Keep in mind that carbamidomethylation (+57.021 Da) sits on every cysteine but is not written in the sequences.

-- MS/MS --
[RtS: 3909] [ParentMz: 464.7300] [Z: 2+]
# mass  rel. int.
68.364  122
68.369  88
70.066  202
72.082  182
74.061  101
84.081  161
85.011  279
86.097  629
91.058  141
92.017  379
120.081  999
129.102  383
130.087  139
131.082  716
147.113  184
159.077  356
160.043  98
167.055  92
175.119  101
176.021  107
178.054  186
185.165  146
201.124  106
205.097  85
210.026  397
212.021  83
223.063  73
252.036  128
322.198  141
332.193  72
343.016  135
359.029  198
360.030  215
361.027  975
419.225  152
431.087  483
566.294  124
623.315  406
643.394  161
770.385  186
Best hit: SAFGFSGQK (firm)
Bonds covered: 6 of 8
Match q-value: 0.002
Source protein: 1-pyrroline-5-carboxylate dehydrogenase (rocA, P63939)
Location: 311-319
Residues the ladder does not order: S1-A2, G7-Q8
Assignments:
84.081: Imm-K-NH3
120.081: Imm-F
129.102: y1-H2O
130.087: y1-NH3
131.082: a2
147.113: y1
159.077: b2
332.193: y3
419.225: y4
566.294: y5
623.315: y6
770.385: y7

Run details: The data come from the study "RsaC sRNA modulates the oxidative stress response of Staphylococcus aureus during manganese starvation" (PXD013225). The material is from Staphylococcus aureus. Sample conditions: material: cytoplasmic proteins; method: label-free nanoLC-MS/MS. The enzyme used for digestion was trypsin.